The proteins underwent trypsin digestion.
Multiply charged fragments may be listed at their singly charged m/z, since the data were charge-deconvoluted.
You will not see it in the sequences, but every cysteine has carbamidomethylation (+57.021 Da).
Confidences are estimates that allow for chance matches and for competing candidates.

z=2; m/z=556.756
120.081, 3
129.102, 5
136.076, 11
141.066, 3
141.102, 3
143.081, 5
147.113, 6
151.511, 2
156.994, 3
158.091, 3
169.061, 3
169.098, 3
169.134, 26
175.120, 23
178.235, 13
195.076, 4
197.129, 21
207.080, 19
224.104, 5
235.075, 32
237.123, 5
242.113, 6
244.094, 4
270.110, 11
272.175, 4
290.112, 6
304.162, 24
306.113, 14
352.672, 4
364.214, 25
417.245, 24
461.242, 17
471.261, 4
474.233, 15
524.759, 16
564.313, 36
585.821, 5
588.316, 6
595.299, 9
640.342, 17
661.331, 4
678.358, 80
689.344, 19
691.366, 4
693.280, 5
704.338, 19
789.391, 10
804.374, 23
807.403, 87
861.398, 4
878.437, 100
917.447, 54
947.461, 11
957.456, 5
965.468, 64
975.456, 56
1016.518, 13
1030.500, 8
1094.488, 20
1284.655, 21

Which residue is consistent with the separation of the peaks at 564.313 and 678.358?
A difference of 114.045 is observed; it matches asparagine (N), residue mass 114.043.

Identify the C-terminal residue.
Arginine, symbol R.

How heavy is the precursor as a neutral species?
(m/z − 1.00728) × 2 = 1111.497 Da.

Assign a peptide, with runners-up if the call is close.
M[Oxidation]SAENFLER
P(correct): 0.99
Other contenders: nothing close

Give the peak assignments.
m/z 175.120: y1
m/z 304.162: y2
m/z 417.245: y3
m/z 564.313: y4
m/z 678.358: y5
m/z 807.403: y6
m/z 878.437: y7
m/z 965.468: y8
m/z 235.075: b2
m/z 306.113: b3
m/z 158.091: y1-NH3
m/z 661.331: y5-NH3
m/z 789.391: y6-H2O
m/z 947.461: y8-H2O
m/z 474.233: y8-H2O^2
m/z 242.113: b3-CH4SO
m/z 207.080: a2
m/z 524.759: p-CH4SO^2
m/z 244.094: internal EN
m/z 120.081: immonium F

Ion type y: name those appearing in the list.
y1, y2, y3, y4, y5, y6, y7 and y8.

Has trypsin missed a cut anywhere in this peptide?
Zero missed sites.

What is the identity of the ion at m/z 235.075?
You are looking at b2 at m/z 235.075, which corresponds to the first 2 residues (MS), charge 1+.

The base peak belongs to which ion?
The peak at m/z 878.437 is assigned to y7, which represents the last 7 residues (AENFLER), charge 1+.